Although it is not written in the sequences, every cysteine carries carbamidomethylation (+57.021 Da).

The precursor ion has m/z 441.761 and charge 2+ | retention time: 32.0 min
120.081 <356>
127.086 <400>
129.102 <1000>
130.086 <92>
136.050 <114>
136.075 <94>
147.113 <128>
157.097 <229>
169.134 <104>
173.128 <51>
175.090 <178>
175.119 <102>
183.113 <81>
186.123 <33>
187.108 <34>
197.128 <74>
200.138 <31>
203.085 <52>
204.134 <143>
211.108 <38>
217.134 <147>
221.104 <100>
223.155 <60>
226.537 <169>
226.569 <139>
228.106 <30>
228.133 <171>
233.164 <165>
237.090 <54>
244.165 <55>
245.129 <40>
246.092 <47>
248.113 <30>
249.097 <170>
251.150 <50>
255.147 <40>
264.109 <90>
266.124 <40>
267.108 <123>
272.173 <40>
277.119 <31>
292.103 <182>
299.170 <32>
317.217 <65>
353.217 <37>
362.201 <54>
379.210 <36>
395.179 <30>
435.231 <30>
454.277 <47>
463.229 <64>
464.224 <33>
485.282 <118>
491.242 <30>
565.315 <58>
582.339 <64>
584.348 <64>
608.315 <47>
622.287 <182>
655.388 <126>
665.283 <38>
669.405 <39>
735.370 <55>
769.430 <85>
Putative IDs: {"LNAVNVPR": "90%"}
Theoretical neutral mass: 881.5083 Da
Matched intensity: 13%
Bond coverage: 6 of 7
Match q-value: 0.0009
Protein: Glycoside hydrolase (CBS1_09305, A0ABX5QUC1)
Location: 292-299
Organism: Fervidobacterium changbaicum
Precursor neutral mass: 881.507 Da
Order not fixed by the main ion series: N5-V6
Matched peaks:
120.081 <356> ?
127.086 <400> ?
129.102 <1000> ?
130.086 <92> ?
136.050 <114> ?
136.075 <94> ?
147.113 <128> ?
157.097 <229> ?
169.134 <104> ?
173.128 <51> ?
175.090 <178> ?
175.119 <102> y1
183.113 <81> ?
186.123 <33> ?
187.108 <34> ?
197.128 <74> ?
200.138 <31> a2
203.085 <52> ?
204.134 <143> ?
211.108 <38> b2-NH3
217.134 <147> ?
221.104 <100> ?
223.155 <60> ?
226.537 <169> ?
226.569 <139> ?
228.106 <30> ?
228.133 <171> b2
233.164 <165> ?
237.090 <54> ?
244.165 <55> ?
245.129 <40> ?
246.092 <47> ?
248.113 <30> ?
249.097 <170> ?
251.150 <50> ?
255.147 <40> y2-NH3
264.109 <90> ?
266.124 <40> ?
267.108 <123> ?
272.173 <40> y2
277.119 <31> ?
292.103 <182> ?
299.170 <32> b3
317.217 <65> ?
353.217 <37> ?
362.201 <54> ?
379.210 <36> ?
395.179 <30> ?
435.231 <30> ?
454.277 <47> ?
463.229 <64> ?
464.224 <33> ?
485.282 <118> y4
491.242 <30> ?
565.315 <58> ?
582.339 <64> ?
584.348 <64> y5
608.315 <47> ?
622.287 <182> ?
655.388 <126> y6
665.283 <38> ?
669.405 <39> ?
735.370 <55> ?
769.430 <85> y7

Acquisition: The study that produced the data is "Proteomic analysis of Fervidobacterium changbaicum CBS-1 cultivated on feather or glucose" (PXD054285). The analysed material came from Fervidobacterium changbaicum. Bead-beating protein extraction, short SDS-PAGE migration, single band excision, cysteine alkylation, trypsin digestion; Exploris 480 data-dependent acquisition, label-free spectral counting. Recorded for this sample: strain: CBS-1; genome: CP026721. Protease: trypsin. MS instrument: Orbitrap Exploris 480.